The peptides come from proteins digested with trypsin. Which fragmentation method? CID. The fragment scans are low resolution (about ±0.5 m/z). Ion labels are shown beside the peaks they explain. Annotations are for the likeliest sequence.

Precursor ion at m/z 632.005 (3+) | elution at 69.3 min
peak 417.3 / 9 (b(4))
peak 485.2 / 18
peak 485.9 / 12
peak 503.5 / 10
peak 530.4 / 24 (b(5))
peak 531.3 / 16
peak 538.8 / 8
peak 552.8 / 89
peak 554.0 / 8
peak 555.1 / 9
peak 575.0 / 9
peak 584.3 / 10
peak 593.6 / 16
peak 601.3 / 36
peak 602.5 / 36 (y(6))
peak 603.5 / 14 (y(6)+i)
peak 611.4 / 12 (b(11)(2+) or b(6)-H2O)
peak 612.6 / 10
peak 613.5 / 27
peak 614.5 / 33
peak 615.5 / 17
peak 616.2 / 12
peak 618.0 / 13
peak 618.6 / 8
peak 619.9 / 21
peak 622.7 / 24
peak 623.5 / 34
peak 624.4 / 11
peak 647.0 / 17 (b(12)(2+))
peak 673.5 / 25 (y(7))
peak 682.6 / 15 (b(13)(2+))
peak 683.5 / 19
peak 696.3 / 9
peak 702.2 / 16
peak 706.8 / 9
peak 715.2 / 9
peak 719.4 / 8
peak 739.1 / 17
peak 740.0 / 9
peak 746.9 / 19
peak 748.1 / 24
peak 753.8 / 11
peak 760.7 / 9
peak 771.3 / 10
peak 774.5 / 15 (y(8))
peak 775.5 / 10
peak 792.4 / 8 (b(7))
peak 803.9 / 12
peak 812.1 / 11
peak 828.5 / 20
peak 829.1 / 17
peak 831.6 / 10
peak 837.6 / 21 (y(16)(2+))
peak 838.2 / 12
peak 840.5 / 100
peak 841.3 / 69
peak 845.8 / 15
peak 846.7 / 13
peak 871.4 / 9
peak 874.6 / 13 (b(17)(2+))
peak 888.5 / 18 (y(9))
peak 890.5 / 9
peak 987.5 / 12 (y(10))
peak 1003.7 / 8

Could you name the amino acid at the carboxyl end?
K = lysine.

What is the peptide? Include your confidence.
GYPVLVYDVNTAAVDGLK (firm)

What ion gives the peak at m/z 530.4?
At m/z 530.4: b(5), corresponding to the first 5 residues (GYPVL), charge 1+.

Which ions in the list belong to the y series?
y6, y7, y8, y9, y10 and y16.

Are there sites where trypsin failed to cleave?
Zero.

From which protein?
3-hydroxyisobutyrate dehydrogenase (CGI_10016672, K1PR93), residues 124 to 141 (not unique: other genes encoding it, 1).